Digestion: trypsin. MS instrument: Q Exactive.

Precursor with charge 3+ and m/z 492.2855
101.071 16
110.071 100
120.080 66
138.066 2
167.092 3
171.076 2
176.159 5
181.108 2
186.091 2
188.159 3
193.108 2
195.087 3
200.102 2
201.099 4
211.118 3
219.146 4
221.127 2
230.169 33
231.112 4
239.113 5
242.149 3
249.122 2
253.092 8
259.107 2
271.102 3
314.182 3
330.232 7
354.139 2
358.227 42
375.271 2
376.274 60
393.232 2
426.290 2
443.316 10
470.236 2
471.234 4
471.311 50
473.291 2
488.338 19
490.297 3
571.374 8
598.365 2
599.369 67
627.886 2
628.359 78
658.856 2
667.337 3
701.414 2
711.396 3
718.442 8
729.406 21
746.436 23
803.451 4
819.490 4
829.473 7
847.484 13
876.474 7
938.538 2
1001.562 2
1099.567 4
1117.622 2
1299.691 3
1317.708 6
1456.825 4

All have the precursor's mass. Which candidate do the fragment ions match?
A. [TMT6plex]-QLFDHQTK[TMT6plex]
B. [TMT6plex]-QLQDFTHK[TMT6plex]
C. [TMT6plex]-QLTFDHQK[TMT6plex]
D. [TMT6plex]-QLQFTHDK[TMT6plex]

D: [TMT6plex]-QLQFTHDK[TMT6plex]. b and y ions matched to peaks: 5 for A, 7 for B, 5 for C and 11 for D.

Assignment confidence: high
Peak labels:
110.071	imm(H)
628.359	y3
599.369	b3
120.080	imm(F)
376.274	y1
471.311	b2
358.227	b1
230.169	tag ion
746.436	b4
729.406	y4
101.071	imm(Q)
847.484	b5
443.316	a2
571.374	a3
718.442	a4
253.092	internal-HD
829.473	b5-H2O
330.232	a1
876.474	y5
239.113	internal-TH
819.490	a5
231.112	internal-FT-H2O
1099.567	b7
711.396	y4-H2O
242.149	internal-LQ
211.118	internal-TH-CO
221.127	internal-FT-CO
1117.622	y7
249.122	internal-FT
473.291	y2-H2O
354.139	internal-THD